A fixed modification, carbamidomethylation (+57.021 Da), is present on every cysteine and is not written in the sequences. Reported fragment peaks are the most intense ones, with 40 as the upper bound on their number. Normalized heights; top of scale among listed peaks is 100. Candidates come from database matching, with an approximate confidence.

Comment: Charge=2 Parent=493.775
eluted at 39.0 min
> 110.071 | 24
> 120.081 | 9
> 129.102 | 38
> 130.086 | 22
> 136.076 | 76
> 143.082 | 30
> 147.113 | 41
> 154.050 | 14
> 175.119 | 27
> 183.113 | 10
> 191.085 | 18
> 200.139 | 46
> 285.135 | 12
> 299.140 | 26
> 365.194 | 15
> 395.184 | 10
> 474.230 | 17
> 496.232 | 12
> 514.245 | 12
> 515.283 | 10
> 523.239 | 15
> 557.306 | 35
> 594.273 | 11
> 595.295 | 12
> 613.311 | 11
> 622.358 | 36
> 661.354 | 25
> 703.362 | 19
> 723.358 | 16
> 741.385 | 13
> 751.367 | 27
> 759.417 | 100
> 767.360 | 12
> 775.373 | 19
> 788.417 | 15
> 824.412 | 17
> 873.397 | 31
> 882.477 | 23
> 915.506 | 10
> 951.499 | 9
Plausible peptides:
1) NIHFQTVK (55%)
Peak identities:
  110.071 imm H
  120.081 imm F
  129.102 y1-H2O
  130.086 y1-NH3
  147.113 y1
  200.139 a2
  365.194 b3
  514.245 int. HFQT
  622.358 y5
  723.358 b6-H2O
  759.417 y6

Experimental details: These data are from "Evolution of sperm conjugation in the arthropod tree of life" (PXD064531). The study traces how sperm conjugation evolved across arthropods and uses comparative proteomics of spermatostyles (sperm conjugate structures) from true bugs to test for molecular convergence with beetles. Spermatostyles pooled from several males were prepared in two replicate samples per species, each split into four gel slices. Experimental condition: organism: Cuerna striata; material: spermatostyles (pooled from several males); extract: SDS-PAGE gel slice, in-gel tryptic digest; fraction: gel slice 2. Digestion was done with trypsin. Recorded on Orbitrap Fusion Lumos.